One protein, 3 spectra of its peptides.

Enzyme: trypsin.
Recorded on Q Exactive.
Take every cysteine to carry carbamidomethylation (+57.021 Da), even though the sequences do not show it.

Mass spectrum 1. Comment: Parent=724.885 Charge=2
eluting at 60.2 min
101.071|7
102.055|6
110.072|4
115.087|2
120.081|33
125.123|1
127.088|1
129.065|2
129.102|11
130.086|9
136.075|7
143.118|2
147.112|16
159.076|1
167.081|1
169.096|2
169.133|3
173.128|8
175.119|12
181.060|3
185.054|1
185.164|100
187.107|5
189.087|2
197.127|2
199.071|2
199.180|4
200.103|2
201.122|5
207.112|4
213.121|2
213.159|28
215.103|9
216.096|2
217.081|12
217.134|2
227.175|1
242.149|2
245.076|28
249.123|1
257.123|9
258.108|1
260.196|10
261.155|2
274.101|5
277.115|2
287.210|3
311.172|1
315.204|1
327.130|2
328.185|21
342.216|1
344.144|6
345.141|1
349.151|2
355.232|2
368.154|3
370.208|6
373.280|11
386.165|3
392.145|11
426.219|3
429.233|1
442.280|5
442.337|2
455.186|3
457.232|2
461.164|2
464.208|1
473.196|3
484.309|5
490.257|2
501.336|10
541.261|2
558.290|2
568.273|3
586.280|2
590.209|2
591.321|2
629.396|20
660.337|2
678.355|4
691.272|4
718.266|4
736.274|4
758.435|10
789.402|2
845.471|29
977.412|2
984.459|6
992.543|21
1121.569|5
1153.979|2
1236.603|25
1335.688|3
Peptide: LVDEFSEGAQLLK [high]
Labelled peaks: 101.071 (immonium Q), 102.055 (immonium E), 120.081 (immonium F), 129.065 (GA internal), 129.102 (y1-H2O), 130.086 (y1-NH3), 147.112 (y1), 185.164 (a2), 187.107 (VD-CO internal), 189.087 (SE-CO internal), 199.071 (SE-H2O internal), 199.180 (LL-CO internal), 200.103 (AQ internal), 213.159 (b2), 215.103 (VD internal), 217.081 (SE internal), 227.175 (LL internal), 242.149 (QL internal), 245.076 (DE internal), 249.123 (EF-CO internal), 257.123 (GAQ internal), 258.108 (EGA internal), 260.196 (y2), 274.101 (SEG internal), 277.115 (EF internal), 315.204 (y6++), 328.185 (b3), 344.144 (VDE internal), 345.141 (SEGA internal), 355.232 (QLL internal), 370.208 (GAQL internal), 373.280 (y3), 386.165 (EGAQ internal), 392.145 (DEF internal), 429.233 (a4), 457.232 (b4), 484.309 (y4-NH3), 501.336 (y4), 586.280 (b5-H2O), 629.396 (y6), 758.435 (y7), 845.471 (y8), 992.543 (y9), 1121.569 (y10), 1236.603 (y11), 1335.688 (y12)

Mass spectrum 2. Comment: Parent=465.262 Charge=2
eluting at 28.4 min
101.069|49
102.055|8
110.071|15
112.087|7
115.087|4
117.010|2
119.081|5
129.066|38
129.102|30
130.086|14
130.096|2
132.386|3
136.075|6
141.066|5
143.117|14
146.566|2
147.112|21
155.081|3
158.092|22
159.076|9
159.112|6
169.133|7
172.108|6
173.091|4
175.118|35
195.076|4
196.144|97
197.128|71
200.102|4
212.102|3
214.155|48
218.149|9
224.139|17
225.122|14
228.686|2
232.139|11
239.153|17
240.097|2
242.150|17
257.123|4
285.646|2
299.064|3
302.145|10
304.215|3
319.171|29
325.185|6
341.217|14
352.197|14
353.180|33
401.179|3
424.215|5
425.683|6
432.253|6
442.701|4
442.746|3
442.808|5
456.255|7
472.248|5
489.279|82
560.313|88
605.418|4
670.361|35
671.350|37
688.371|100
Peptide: QIQAGLSGR [high]
Labelled peaks: 101.069 (a1), 112.087 (immonium R-NH3), 129.066 (AG internal), 158.092 (y1-NH3), 172.108 (QA-CO internal), 175.118 (y1), 200.102 (QA internal), 214.155 (a2), 224.139 (b2-H2O), 225.122 (b2-NH3), 232.139 (y2), 242.150 (b2), 257.123 (QAG internal), 302.145 (y3-NH3), 319.171 (y3), 352.197 (b3-H2O), 353.180 (b3-NH3), 424.215 (b4-NH3), 432.253 (y4), 456.255 (parent-H2O++), 472.248 (y5-NH3), 489.279 (y5), 560.313 (y6), 670.361 (y7-H2O), 671.350 (y7-NH3), 688.371 (y7)

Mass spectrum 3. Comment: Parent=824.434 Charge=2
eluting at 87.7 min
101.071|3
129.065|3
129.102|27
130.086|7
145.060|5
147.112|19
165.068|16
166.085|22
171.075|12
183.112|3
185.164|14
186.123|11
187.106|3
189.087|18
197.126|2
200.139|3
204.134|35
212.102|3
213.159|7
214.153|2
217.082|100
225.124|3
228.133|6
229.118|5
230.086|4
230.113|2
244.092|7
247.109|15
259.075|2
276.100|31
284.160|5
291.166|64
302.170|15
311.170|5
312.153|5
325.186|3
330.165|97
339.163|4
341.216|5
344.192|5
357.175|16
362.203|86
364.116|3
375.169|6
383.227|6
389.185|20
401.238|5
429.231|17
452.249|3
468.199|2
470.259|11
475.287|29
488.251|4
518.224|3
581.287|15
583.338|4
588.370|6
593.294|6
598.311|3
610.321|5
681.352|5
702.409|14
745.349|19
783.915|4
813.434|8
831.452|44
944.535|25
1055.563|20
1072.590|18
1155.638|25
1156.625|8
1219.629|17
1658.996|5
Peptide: TDLVM[Oxidation]QIENLIASGK [high]
Labelled peaks: 101.071 (immonium Q), 129.102 (y1-H2O), 130.086 (y1-NH3), 145.060 (SG internal), 147.112 (y1), 185.164 (LV-CO internal), 186.123 (y2-H2O), 187.106 (y2-NH3), 189.087 (a2), 200.139 (NL-CO internal), 204.134 (y2), 213.159 (LV internal), 217.082 (b2), 228.133 (NL internal), 229.118 (DL internal), 244.092 (EN internal), 247.109 (VM[Oxidation] internal), 276.100 (M[Oxidation]Q internal), 291.166 (y3), 302.170 (a3), 312.153 (b3-H2O), 330.165 (b3), 339.163 (IEN-H2O internal), 341.216 (NLI internal), 344.192 (y4-H2O), 357.175 (IEN internal), 362.203 (y4), 375.169 (VM[Oxidation]Q internal), 389.185 (M[Oxidation]QI internal), 401.238 (a4), 429.231 (b4), 470.259 (IENL internal), 475.287 (y5), 488.251 (LVM[Oxidation]Q internal), 518.224 (M[Oxidation]QIE internal), 588.370 (y6), 610.321 (y11++), 702.409 (y7), 813.434 (y8-H2O), 831.452 (y8), 944.535 (y9), 1055.563 (y10-NH3), 1072.590 (y10), 1155.638 (y11-CH4SO), 1219.629 (y11)

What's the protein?
CobW C-terminal domain-containing protein (HMPREF9195_02029, A0AA87TE72, Treponema medium).

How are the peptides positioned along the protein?
TDLVMQIENLIASGK (78-92), LVDEFSEGAQLLK (133-145), QIQAGLSGR (352-360).

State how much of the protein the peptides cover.
The coverage comes to 37 of 416 residues, or 9%.